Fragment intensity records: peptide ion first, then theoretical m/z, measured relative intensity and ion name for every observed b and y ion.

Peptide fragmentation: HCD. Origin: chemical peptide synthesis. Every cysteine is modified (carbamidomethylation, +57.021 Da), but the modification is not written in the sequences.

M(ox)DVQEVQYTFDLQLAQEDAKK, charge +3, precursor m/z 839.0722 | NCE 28
147.113=19 = y1+ | 263.070=81 = b2+ | 346.245=9 = y3+ | 362.138=100 = b3+ | 461.272=13 = y4+ | 490.197=12 = b4+
572.322=7 = y10++ | 590.314=7 = y5+ | 619.239=14 = b5+ | 789.410=44 = y7+ | 835.425=17 = y14++ | 899.455=24 = y15++
902.494=30 = y8+ | 948.989=31 = y16++ | 1013.510=29 = y17++ | 1030.553=20 = y9+ | 1077.539=27 = y18++ | 1127.073=14 = y19++
1143.637=13 = y10+ | 1258.664=15 = y11+ | 1405.732=17 = y12+ | 1506.780=11 = y13+

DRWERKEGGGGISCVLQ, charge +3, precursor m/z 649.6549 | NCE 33
147.076=100 = y1+ | 260.160=48 = y2+ | 272.135=3 = b2+ | 359.229=1 = y3+ | 372.183=1 = b5++ | 436.230=1 = b6++
458.215=1 = b3+ | 500.752=3 = b7++ | 519.260=1 = y4+ | 529.262=1 = b8++ | 557.773=1 = b9++ | 586.284=1 = b10++
587.257=3 = b4+ | 606.292=1 = y5+ | 614.794=11 = b11++ | 671.337=12 = b12++ | 714.853=13 = b13++ | 719.376=1 = y6+
743.358=2 = b5+ | 776.397=1 = y7+ | 794.868=23 = b14++ | 844.402=36 = b15++ | 871.453=1 = b6+ | 900.944=17 = b16++
1000.496=1 = b7+

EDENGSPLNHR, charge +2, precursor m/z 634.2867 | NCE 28
175.119=10 = y1+ | 245.077=10 = b2+ | 312.178=15 = y2+ | 318.682=7 = y5++ | 362.198=2 = y6++ | 374.119=8 = b3+
390.709=3 = y7++ | 426.221=14 = y3+ | 447.731=11 = y8++ | 488.162=1 = b4+ | 512.252=19 = y9++ | 539.305=3 = y4+
545.184=2 = b5+ | 569.765=9 = y10++ | 632.216=4 = b6+ | 636.358=100 = y5+ | 723.390=19 = y6+ | 780.411=33 = y7+
842.353=1 = b8+ | 894.454=19 = y8+ | 1023.497=7 = y9+ | 1093.454=1 = b10+ | 1138.524=1 = y10+

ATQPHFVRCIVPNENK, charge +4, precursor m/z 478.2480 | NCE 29
147.113=14 = y1+ | 173.092=19 = b2+ | 261.156=29 = y2+ | 301.151=19 = b3+ | 390.198=5 = y3+ | 398.203=1 = b4+
469.254=2 = b8++ | 504.241=11 = y4+ | 504.930=28 = y12+++ | 535.262=5 = b5+ | 537.280=50 = y13+++ | 549.269=17 = b9++
565.293=2 = y9++ | 601.294=100 = y5+ | 605.811=19 = b10++ | 613.649=9 = y15+++ | 614.827=12 = y10++ | 655.345=5 = b11++
688.361=33 = y11++ | 700.362=5 = y6+ | 756.891=24 = y12++ | 805.417=75 = y13++

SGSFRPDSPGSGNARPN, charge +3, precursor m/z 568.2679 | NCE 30
133.061=2 = y1+ | 145.061=31 = b2+ | 230.114=24 = y2+ | 232.093=10 = b3+ | 268.135=1 = b5++ | 286.151=5 = y5++
314.662=3 = y6++ | 316.661=1 = b6++ | 358.178=7 = y7++ | 374.175=2 = b7++ | 379.161=1 = b4+ | 386.215=15 = y3+
417.691=24 = b8++ | 435.215=100 = y9++ | 457.252=35 = y4+ | 466.217=10 = b9++ | 478.731=7 = y10++ | 494.728=18 = b10++
535.262=21 = b5+ | 538.244=10 = b11++ | 566.755=4 = b12++ | 571.295=40 = y5+ | 584.771=3 = y12++ | 623.776=1 = b13++
628.316=77 = y6+ | 632.315=1 = b6+ | 659.295=2 = b14++ | 662.821=10 = y13++ | 715.348=43 = y7+ | 736.355=24 = y14++
737.345=17 = b15++ | 747.342=43 = b7+ | 772.370=74 = y8+ | 779.871=41 = y15++ | 808.382=18 = y16++ | 834.374=99 = b8+
869.422=14 = y9+ | 931.427=1 = b9+ | 956.454=4 = y10+ | 988.448=18 = b10+ | 1075.480=5 = b11+ | 1132.502=2 = b12+
1168.534=1 = y12+

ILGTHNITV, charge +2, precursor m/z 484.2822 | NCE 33
110.071=14 = imm. H | 118.086=32 = y1+ | 219.134=62 = y2+ | 227.175=47 = b2+ | 284.197=3 = b3+ | 318.677=15 = b6++
375.219=2 = b7++ | 385.245=4 = b4+ | 425.743=2 = b8++ | 427.740=1 = y8++ | 446.261=1 = y4+ | 522.303=10 = b5+
583.320=17 = y5+ | 636.346=100 = b6+ | 684.367=3 = y6+ | 741.389=38 = y7+ | 749.430=29 = b7+ | 850.478=7 = b8+
854.473=29 = y8+

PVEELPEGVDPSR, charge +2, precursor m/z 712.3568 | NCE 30
175.119=3 = y1+ | 197.128=18 = b2+ | 326.171=16 = b3+ | 359.204=38 = y3+ | 428.712=4 = y8++ | 455.214=37 = b4+
474.231=3 = y4+ | 485.254=1 = y9++ | 568.298=21 = b5+ | 573.299=1 = y5+ | 630.321=7 = y6+ | 665.350=1 = b6+
759.363=3 = y7+ | 794.393=1 = b7+ | 851.415=1 = b8+ | 856.416=100 = y8+ | 969.500=13 = y9+ | 1065.510=3 = b10+
1098.543=10 = y10+ | 1227.585=21 = y11+ | 1326.654=4 = y12+

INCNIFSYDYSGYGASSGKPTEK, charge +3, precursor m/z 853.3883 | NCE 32
147.113=30 = y1+ | 228.134=69 = b2+ | 276.155=9 = y2+ | 388.165=55 = b3+ | 452.740=8 = y9++ | 474.256=97 = y4+
481.251=12 = y10++ | 502.208=45 = b4+ | 562.783=9 = y11++ | 591.293=17 = y12++ | 615.292=27 = b5+ | 634.810=15 = y13++
659.372=24 = y6+ | 716.341=22 = y14++ | 746.404=28 = y7+ | 773.855=16 = y15++ | 833.436=63 = y8+ | 855.386=26 = y16++
898.902=48 = y17++ | 961.495=100 = y10+ | 972.437=79 = y18++ | 1028.979=10 = y19++ | 1124.558=18 = y11+ | 1166.015=9 = y21++
1181.580=56 = y12+ | 1268.612=53 = y13+ | 1943.866=9 = y18+

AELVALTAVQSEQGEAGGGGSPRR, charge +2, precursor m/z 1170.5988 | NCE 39
175.119=36 = y1+ | 201.087=80 = b2+ | 314.171=100 = b3+ | 413.239=37 = b4+ | 428.273=8 = y3+ | 484.277=34 = b5+
564.779=6 = y12++ | 597.361=8 = b6+ | 672.816=4 = y14++ | 698.408=6 = b7+ | 736.845=7 = y15++ | 743.391=4 = y8+
769.445=4 = b8+ | 786.380=5 = y16++ | 814.428=15 = y9+ | 821.898=6 = y17++ | 868.514=4 = b9+ | 872.422=11 = y18++
928.964=6 = y19++ | 964.483=8 = y20++ | 1000.492=4 = y11+ | 1014.017=7 = y21++ | 1070.559=11 = y22++ | 1128.550=9 = y12+
1257.593=4 = y13+ | 1344.625=6 = y14+ | 1472.684=6 = y15+ | 1571.752=5 = y16+ | 1642.789=3 = y17+ | 1743.837=6 = y18+